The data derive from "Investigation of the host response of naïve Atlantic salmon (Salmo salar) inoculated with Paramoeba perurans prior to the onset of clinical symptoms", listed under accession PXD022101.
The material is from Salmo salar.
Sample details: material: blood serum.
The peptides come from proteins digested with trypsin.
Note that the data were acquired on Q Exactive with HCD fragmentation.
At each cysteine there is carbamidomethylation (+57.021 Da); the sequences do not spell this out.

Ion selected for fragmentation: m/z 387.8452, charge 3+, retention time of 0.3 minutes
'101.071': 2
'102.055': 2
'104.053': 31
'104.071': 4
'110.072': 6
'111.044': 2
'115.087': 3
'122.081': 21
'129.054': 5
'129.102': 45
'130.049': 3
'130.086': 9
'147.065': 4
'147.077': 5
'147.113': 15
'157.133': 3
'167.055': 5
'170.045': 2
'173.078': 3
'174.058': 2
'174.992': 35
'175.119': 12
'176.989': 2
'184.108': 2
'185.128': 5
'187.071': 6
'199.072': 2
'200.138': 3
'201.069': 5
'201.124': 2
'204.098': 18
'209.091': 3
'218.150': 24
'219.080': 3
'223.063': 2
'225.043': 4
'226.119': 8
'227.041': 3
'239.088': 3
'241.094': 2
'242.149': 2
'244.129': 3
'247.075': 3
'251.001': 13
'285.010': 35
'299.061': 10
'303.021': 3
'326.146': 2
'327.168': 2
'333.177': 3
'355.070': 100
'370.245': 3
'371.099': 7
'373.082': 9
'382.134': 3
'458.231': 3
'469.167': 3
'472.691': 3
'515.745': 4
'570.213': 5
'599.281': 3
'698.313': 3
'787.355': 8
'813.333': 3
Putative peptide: MDKTSHEDAK (99%)
PTMs: none
Calculated mass: 1160.5132 Da
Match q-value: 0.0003
Order not shown by the fragments: T4-S5, H6-E7
Fragment annotation: 147.11 = y1 +K; 218.15 = y2 +A; 333.18 = y3 +D; 599.28 = y5 +HE; 787.36 = y7 +TS; 458.23 = y8(2+) +K; 515.75 = y9(2+) +D; 247.08 = b2 +MD; 472.69 = b8(2+); 129.10 = y1-18; 130.09 = y1-17; 200.14 = y2-18; 201.12 = y2-17; 219.08 = a2; 326.15 = int. TSH; 382.13 = int. HED; 469.17 = int. SHED; 102.06 = immonium E; 104.05 = immonium M; 110.07 = immonium H